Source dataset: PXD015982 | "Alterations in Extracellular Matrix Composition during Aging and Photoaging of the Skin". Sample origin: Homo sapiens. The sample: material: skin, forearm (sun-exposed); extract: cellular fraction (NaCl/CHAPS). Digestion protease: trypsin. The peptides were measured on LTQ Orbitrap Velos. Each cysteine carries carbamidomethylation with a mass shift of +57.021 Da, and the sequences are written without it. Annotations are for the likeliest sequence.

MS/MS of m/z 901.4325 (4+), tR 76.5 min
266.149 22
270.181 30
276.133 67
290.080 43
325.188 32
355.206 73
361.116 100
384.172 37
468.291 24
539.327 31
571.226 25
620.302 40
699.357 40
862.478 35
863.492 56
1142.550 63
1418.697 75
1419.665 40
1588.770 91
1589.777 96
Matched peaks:
- int. LVG, 270.18
- b2, 276.13
- int. CE, 290.08
- y3, 355.21
- int. EAC, 361.12
- y4, 468.29
- y5, 539.33
- b6, 620.30
- y6, 699.36
- y10, 1142.55
- y14, 1588.77
- y14 M+1, 1589.78
Candidate: FQSSAVM[Oxidation]ALQEACEAYLVGLFEDTNLCAIHAK, 0.90
Modified residues: oxidation on M7; Calculated mass: 3601.6891 Da; Error: +3.3 ppm; Explained intensity: 68%; Protein match: Histone H3.1 (H3C1, P68431); Precursor neutral mass: 3601.701 Da